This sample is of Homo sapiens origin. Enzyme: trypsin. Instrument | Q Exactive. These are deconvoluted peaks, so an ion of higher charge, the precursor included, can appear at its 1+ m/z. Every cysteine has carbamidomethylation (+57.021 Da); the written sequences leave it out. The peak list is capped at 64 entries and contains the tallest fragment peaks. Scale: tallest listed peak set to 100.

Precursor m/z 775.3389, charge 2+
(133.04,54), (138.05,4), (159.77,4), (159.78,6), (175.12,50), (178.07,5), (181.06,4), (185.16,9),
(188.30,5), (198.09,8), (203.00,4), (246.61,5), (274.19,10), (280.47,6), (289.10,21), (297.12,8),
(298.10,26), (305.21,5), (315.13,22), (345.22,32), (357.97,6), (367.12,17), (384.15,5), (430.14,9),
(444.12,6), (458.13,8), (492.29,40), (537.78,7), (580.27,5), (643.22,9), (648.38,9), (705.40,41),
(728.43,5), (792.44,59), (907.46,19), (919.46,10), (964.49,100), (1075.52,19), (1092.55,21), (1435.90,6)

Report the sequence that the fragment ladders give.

Precursor (2+) at m/z 775.3389: neutral mass 1548.663 Da.

Here is the y series, read from the C-terminus and starting from water plus a proton (19.018):
y1 175.12: +156.10 = R
y2 274.19: +99.07 = V
y3 345.22: +71.03 = A
y4 492.29: +147.07 = F
y(n) 648.38: +156.09 = possibly R, or G + V
y(n) 705.40: +57.02 = G
y(n) 792.44: +87.04 = S
y(n) 907.46: +115.02 = D
y(n) 964.49: +57.03 = G
y(n) 1092.55: +128.06 = Q
MH+ minus the last y ion: 457.12 = residues not identified by this step

b ions: N-terminus first, starting mass one proton (1.007):
b(n) 298.10: +297.09 = possibly C(+57.02) + H
b(n) 458.13: +160.03 = C(+57.02)
b(n) 643.22: +185.09 = possibly A + N, or G + Q

Combined: [297.09]CQGDSG[156.09]FAVR. These steps give only the mass of each gap.

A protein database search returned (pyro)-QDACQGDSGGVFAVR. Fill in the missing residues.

(pyro)-QDA accounts for the 297.09 gap (calc. 297.096).
GV accounts for the 156.09 gap (calc. 156.090).
The whole peptide comes to 1548.663 Da, against 1548.663 measured.

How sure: 0.99
Interpreted peaks:
175.12	y(1)
274.19	y(2)
345.22	y(3)
492.29	y(4)
648.38	y(6)
705.40	y(7)
792.44	y(8)
907.46	y(9)
964.49	y(10)
1092.55	y(11)
298.10	b(3)
458.13	b(4)
643.22	b(6)
1075.52	y(11)-NH3
537.78	y(11)-H2O^2+
430.14	a(4)
289.10	int(CQ)
133.04	imm C(cam)